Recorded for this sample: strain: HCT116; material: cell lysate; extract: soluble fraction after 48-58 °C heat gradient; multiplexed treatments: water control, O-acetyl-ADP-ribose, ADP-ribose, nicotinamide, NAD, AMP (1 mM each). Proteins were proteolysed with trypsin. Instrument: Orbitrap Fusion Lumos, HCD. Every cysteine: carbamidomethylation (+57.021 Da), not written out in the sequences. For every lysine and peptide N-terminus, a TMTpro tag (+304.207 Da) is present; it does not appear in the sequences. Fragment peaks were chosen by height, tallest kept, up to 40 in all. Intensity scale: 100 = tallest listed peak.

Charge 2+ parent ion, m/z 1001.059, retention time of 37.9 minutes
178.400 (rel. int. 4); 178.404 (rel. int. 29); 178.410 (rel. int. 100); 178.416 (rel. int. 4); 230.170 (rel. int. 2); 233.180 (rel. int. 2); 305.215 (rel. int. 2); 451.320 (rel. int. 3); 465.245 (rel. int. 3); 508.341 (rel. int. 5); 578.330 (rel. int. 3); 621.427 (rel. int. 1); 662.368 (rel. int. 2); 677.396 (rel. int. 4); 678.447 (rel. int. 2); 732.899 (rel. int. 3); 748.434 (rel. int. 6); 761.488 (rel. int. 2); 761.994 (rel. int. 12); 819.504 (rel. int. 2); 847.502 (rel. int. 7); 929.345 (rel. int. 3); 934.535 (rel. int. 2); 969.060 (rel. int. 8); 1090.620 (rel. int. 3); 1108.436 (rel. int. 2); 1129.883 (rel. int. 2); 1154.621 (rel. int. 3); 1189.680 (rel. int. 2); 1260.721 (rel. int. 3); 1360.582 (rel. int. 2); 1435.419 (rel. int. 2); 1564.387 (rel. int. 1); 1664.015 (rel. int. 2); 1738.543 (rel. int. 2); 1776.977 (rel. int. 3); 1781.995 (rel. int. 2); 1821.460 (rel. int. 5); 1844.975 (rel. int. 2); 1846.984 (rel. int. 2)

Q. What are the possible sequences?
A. CIVAVSQNM(ox)GIGK
Reliability: 0.99
Competing matches: n/a

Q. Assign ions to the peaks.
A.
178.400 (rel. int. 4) unassigned; 178.404 (rel. int. 29) unassigned; 178.410 (rel. int. 100) unassigned; 178.416 (rel. int. 4) unassigned; 230.170 (rel. int. 2) unassigned; 233.180 (rel. int. 2) unassigned; 305.215 (rel. int. 2) intact tag; 451.320 (rel. int. 3) y(1); 465.245 (rel. int. 3) b(1); 508.341 (rel. int. 5) y(2); 578.330 (rel. int. 3) b(2); 621.427 (rel. int. 1) y(3); 662.368 (rel. int. 2) unassigned; 677.396 (rel. int. 4) b(3); 678.447 (rel. int. 2) y(4); 732.899 (rel. int. 3) unassigned; 748.434 (rel. int. 6) b(4); 761.488 (rel. int. 2) y(5)-CH4SO; 761.994 (rel. int. 12) unassigned; 819.504 (rel. int. 2) a(5); 847.502 (rel. int. 7) b(5); 929.345 (rel. int. 3) unassigned; 934.535 (rel. int. 2) b(6); 969.060 (rel. int. 8) precursor-CH4SO²⁺; 1090.620 (rel. int. 3) y(8)-CH4SO; 1108.436 (rel. int. 2) unassigned; 1129.883 (rel. int. 2) unassigned; 1154.621 (rel. int. 3) y(8); 1189.680 (rel. int. 2) y(9)-CH4SO; 1260.721 (rel. int. 3) y(10)-CH4SO; 1360.582 (rel. int. 2) unassigned; 1435.419 (rel. int. 2) unassigned; 1564.387 (rel. int. 1) unassigned; 1664.015 (rel. int. 2) unassigned; 1738.543 (rel. int. 2) unassigned; 1776.977 (rel. int. 3) unassigned; 1781.995 (rel. int. 2) unassigned; 1821.460 (rel. int. 5) unassigned; 1844.975 (rel. int. 2) unassigned; 1846.984 (rel. int. 2) unassigned

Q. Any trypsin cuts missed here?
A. No, none.

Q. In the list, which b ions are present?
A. b1, b2, b3, b4, b5 and b6.

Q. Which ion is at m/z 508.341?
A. m/z 508.341 is assigned as y(2), that is, the last 2 residues (GK), charge 1+.